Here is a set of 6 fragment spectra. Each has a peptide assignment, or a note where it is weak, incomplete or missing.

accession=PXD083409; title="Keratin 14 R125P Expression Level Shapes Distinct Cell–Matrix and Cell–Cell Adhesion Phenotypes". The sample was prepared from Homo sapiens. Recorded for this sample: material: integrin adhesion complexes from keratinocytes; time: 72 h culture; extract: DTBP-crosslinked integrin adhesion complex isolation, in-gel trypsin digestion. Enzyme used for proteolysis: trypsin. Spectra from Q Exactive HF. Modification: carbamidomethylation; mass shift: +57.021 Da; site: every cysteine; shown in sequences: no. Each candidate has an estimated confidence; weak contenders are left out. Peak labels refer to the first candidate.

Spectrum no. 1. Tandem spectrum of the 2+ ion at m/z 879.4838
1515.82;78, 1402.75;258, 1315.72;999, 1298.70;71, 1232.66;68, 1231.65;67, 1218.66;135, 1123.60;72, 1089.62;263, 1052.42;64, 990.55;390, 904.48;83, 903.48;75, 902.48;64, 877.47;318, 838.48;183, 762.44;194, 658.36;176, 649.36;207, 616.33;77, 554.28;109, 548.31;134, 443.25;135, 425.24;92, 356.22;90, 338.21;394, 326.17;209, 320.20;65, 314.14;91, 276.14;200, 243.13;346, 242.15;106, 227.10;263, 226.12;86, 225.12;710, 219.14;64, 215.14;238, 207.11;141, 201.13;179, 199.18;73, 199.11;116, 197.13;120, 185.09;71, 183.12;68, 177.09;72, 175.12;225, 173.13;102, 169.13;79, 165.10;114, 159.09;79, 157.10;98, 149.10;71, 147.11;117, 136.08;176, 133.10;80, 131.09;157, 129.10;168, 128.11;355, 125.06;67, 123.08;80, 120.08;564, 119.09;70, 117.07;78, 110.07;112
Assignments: 1315.72 -> y12; 225.12 -> b2-H2O; 338.21 -> b3-H2O; 990.55 -> y9; 128.11 -> a1; 243.13 -> b2; 877.47 -> y8; 1089.62 -> y10; 227.10 -> PE internal; 1402.75 -> y13; 215.14 -> a2; 326.17 -> PEV internal; 649.36 -> y6; 762.44 -> y7; 201.13 -> SL internal; 658.36 -> y12++; 129.10 -> y1-H2O; 443.25 -> b4; 1218.66 -> y11; 548.31 -> y5; 147.11 -> y1; 199.11 -> PE-CO internal; 554.28 -> PEVLD internal; 173.13 -> SL-CO internal; 425.24 -> b4-H2O; 314.14 -> SPE internal; 356.22 -> b3; 1515.82 -> y14; 1298.70 -> y12-NH3; 185.09 -> SP internal
Best hit: [Acetyl]-LSLSPEVLDLTSNSLK 80%
Precursor neutral mass: 1756.953 Da

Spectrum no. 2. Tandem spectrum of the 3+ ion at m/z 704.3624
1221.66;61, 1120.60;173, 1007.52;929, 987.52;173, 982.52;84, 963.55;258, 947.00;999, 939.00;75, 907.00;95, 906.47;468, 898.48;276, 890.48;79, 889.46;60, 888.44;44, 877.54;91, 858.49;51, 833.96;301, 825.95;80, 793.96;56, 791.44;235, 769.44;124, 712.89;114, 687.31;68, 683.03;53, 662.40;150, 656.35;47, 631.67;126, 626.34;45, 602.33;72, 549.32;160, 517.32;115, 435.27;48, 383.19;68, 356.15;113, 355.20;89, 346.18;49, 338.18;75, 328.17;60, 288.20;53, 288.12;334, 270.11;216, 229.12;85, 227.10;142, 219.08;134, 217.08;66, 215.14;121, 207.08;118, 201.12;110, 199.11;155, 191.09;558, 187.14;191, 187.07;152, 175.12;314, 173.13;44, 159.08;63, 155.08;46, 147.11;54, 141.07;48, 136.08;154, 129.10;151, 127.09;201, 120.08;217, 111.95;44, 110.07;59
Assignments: 947.00 -> y15++; 191.09 -> a2; 175.12 -> y1; 833.96 -> y13++; 898.48 -> y14++; 120.08 -> imm. F; 219.08 -> b2; 631.67 -> y15+++; 769.44 -> y12++; 517.32 -> y8++; 712.89 -> y11++; 356.15 -> PEE internal; 877.54 -> y7; 982.52 -> y16++; 683.03 -> parent-CH4SO+++; 656.35 -> y10++; 155.08 -> b2-CH4SO
Best hit: M[Oxidation]APEEIIM[Dioxidation]DRPFLFVVR 90%
Modifications: oxidation on M1 and dioxidation on M8
Share of listed intensity explained: 37%
Protein match: Plasminogen activator inhibitor 1 (SERPINE1, P05121)
Precursor neutral mass: 2110.065 Da

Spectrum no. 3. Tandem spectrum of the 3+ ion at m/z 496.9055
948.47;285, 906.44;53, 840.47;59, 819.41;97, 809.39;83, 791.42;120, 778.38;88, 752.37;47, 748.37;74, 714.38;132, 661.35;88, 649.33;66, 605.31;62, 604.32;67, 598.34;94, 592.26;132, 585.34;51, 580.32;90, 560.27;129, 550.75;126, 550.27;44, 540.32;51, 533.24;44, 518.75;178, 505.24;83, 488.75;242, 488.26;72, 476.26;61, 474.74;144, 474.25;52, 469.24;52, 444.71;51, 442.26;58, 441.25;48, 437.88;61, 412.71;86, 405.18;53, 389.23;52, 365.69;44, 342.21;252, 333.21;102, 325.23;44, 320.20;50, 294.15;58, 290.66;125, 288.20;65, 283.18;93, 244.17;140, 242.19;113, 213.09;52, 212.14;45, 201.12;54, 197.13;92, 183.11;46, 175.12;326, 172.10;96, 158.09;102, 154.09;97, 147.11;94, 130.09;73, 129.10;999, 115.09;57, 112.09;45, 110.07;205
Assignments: 129.10 -> y1-H2O; 110.07 -> imm. H; 244.17 -> y2; 550.75 -> y9++; 242.19 -> b2; 147.11 -> y1; 130.09 -> y1-NH3; 389.23 -> b3; 469.24 -> b4-NH3; 444.71 -> y7++; 533.24 -> b9-NH3++; 325.23 -> b3-CH4SO
Best hit: LKM[Oxidation]PDMHVNM[Dioxidation]PK 20%; else LKM[Oxidation]PDM[Dioxidation]HVNMPK 15%
Precursor neutral mass: 1487.695 Da

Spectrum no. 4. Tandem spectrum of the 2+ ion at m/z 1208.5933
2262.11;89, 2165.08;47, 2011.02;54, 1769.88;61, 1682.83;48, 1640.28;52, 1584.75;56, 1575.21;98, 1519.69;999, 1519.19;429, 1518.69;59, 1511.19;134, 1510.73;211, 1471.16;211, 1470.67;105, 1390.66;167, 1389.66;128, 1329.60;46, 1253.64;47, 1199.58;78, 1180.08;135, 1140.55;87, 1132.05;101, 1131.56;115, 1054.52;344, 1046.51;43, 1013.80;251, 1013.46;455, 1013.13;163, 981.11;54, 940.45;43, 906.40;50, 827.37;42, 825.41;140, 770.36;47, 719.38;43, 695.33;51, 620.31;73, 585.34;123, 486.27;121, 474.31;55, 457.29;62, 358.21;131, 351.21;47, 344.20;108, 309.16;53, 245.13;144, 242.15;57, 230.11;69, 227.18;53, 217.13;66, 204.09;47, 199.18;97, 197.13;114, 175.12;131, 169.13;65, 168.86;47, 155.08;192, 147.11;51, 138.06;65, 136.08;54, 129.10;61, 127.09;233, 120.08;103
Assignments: 1054.52 -> y21++; 127.09 -> a2; 155.08 -> b2; 245.13 -> y2-NH3; 825.41 -> y7; 1180.08 -> y24++; 175.12 -> y1; 1131.56 -> y23++; 2262.11 -> y23; 1140.55 -> y10; 1199.58 -> parent-H2O++; 1769.88 -> y17; 136.08 -> imm. Y; 309.16 -> b4; 906.40 -> b11; 1682.83 -> y16; 1253.64 -> y11; 940.45 -> y8
Best hit: GPPGPP[Oxidation]GASGDGSLLSLDYAELSSR 35%
Precursor neutral mass: 2415.172 Da

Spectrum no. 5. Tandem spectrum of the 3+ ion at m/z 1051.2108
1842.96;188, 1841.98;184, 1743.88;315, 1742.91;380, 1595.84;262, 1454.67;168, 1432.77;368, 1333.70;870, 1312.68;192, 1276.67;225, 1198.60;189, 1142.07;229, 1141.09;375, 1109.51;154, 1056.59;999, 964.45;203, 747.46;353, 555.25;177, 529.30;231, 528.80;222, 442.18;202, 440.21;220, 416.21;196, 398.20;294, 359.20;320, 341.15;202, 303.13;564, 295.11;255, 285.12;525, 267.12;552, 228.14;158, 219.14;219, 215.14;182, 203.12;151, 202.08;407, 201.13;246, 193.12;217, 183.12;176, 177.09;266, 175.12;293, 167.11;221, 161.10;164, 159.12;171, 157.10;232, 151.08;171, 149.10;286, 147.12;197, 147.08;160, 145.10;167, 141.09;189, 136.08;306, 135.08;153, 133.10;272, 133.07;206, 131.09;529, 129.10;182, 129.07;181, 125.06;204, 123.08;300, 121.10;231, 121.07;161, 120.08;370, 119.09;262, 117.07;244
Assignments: 1056.59 -> y9; 1333.70 -> y12; 303.13 -> b3; 285.12 -> b3-H2O; 202.08 -> b2; 1742.91 -> y15; 1141.09 -> y20++; 120.08 -> imm. F; 1432.77 -> y13; 747.46 -> y6; 359.20 -> y3; 136.08 -> imm. Y; 398.20 -> b4-H2O; 175.12 -> y1; 1595.84 -> y14; 529.30 -> b5; 1276.67 -> y11; 528.80 -> y9++; 440.21 -> NLDP internal; 341.15 -> PEN internal; 416.21 -> b4; 1198.60 -> y21++; 1841.98 -> y16; 215.14 -> TL internal; 228.14 -> y4-NH3++
Best hit: SNTLLNLDPENVVFYVGGYPPDFKLPSR 99%
Modifications: none
Share of listed intensity explained: 50%
Protein match: Laminin subunit alpha-3 (LAMA3, Q16787)
Precursor neutral mass: 3150.611 Da

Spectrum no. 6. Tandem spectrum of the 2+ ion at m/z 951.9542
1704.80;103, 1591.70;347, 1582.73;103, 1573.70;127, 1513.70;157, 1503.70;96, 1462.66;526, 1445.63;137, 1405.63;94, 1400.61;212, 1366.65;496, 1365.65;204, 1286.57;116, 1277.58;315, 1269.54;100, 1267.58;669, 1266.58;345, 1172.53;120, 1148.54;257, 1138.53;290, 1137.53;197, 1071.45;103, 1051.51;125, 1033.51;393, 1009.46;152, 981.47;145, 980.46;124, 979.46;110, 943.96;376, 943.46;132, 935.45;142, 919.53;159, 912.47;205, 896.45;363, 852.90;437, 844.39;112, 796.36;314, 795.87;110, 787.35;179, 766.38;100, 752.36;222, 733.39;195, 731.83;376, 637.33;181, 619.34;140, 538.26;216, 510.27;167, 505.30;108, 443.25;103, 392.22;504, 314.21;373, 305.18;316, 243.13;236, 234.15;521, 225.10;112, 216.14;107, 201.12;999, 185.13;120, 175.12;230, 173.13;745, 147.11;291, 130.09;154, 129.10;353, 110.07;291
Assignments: 1266.58 -> y11; 110.07 -> imm. H; 175.12 -> y1; 538.26 -> b5; 1365.65 -> y12; 1137.53 -> y10; 637.33 -> b6; 510.27 -> a5; 981.47 -> y8 2nd isotope; 980.46 -> y8 isotope; 185.13 -> b2; 979.46 -> y8; 766.38 -> b7
Best hit: LAESHVESASNMEQ[Deamidated]LTR 40%; else LAESHVESASN[Deamidated]MEQLTR 25%
Precursor neutral mass: 1901.894 Da